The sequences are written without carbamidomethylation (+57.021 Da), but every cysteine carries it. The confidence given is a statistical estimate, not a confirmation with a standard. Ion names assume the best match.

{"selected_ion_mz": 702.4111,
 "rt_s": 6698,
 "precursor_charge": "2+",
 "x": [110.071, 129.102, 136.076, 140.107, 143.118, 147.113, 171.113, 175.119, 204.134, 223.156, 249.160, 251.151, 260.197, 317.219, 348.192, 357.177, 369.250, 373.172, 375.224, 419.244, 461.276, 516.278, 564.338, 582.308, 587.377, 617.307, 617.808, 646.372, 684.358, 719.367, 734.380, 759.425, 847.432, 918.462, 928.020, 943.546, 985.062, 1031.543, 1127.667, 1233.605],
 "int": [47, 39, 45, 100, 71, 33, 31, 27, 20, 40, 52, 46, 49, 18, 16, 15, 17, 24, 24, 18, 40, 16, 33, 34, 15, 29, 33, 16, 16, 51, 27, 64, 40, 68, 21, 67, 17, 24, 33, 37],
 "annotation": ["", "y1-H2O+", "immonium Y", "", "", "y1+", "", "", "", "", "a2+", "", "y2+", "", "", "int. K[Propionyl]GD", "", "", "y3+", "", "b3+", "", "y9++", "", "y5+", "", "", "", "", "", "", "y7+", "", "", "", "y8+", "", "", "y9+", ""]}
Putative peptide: IYK[Propionyl]K[Propionyl]GDIVDIK, probability 90%
Formula: C66H110N14O19; Bonds covered: 7 of 10; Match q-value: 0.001; Organism: Homo sapiens; Precursor neutral mass: 1402.808 Da

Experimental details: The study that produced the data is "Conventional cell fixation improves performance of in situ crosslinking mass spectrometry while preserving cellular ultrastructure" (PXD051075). The study covers Escherichia coli and Homo sapiens. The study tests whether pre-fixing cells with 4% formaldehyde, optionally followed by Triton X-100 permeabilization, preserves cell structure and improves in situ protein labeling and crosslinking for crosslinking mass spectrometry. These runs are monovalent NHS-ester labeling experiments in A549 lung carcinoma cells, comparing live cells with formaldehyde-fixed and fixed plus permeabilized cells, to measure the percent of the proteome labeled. Sample details: strain: A549; material: cells; treatment: 4% formaldehyde fixation; dose: 1 mM labeling reagent; time: 30 min labeling; medium: Ham's F-12K with 10% FBS. Protease for the digest: trypsin. Setup: Orbitrap Eclipse, HCD.